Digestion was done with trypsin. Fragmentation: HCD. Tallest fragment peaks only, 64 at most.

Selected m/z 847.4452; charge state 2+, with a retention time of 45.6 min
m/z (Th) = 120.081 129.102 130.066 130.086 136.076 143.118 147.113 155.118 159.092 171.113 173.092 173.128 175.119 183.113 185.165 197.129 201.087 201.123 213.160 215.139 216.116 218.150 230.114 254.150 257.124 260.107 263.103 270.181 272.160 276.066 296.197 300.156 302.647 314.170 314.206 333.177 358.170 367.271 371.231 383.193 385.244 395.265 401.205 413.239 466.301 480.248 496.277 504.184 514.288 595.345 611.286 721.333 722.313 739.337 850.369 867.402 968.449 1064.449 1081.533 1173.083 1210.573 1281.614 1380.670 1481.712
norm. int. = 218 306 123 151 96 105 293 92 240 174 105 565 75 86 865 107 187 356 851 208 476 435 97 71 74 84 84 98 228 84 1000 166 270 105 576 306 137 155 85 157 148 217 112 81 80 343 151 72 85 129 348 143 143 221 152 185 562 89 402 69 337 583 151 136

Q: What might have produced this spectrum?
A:
- VLTVAELTQQMFDAK, probability 99%

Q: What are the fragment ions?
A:
- 147.113: y1
- 218.150: y2
- 333.177: y3
- 480.248: y4
- 611.286: y5
- 739.337: y6
- 867.402: y7
- 968.449: y8
- 1081.533: y9
- 1210.573: y10
- 1281.614: y11
- 1380.670: y12
- 213.160: b2
- 314.206: b3
- 129.102: y1-H2O
- 130.086: y1-NH3
- 201.123: y2-NH3
- 721.333: y6-H2O
- 722.313: y6-NH3
- 850.369: y7-NH3
- 296.197: b3-H2O
- 395.265: b4-H2O
- 466.301: b5-H2O
- 595.345: b6-H2O
- 185.165: a2
- 143.118: internal VA-CO
- 171.113: internal VA
- 173.092: internal AE-CO
- 197.129: internal LT-H2O
- 201.087: internal AE
- 215.139: internal LT
- 230.114: internal TQ
- 254.150: internal TVA-H2O
- 257.124: internal QQ
- 260.107: internal QM
- 263.103: internal FD
- 272.160: internal TVA
- 300.156: internal VAE
- 314.170: internal AEL
- 358.170: internal TQQ
- 385.244: internal LTVA
- 401.205: internal TVAE
- 413.239: internal VAEL
- 120.081: imm. F

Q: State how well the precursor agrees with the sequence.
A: We calculate m/z 847.4451, so the error is +0.1 ppm.